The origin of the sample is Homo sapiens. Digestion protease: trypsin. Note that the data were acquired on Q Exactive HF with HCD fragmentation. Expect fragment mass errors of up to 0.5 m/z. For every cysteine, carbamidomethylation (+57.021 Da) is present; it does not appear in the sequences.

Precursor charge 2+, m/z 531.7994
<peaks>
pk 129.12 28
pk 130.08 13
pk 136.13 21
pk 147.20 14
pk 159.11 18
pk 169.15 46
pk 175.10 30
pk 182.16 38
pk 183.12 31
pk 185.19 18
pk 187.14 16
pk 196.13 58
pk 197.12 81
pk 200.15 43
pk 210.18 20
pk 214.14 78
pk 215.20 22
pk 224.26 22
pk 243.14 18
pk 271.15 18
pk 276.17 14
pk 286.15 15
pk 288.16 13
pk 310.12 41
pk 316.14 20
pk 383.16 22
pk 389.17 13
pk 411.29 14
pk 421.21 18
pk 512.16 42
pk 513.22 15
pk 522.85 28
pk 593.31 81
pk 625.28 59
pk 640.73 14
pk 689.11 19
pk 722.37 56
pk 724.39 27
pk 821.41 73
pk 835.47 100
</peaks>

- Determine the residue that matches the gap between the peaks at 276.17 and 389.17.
  Delta = 113.00; match: leucine or isoleucine (L/I) (residue mass 113.08).

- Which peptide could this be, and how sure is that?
  #1 QVLEGFITR: confident

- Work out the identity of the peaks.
  175.10 → y1
200.15 → a2
210.18 → b2-H2O
276.17 → y2
389.17 → y3
522.85 → precursor-H2O++
593.31 → y5
722.37 → y6
835.47 → y7

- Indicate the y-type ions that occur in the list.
  y1, y2, y3, y5, y6 and y7.

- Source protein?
  DNA-directed RNA polymerase, mitochondrial (POLRMT, O00411), residues 979 to 987.

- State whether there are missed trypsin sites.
  No missed sites.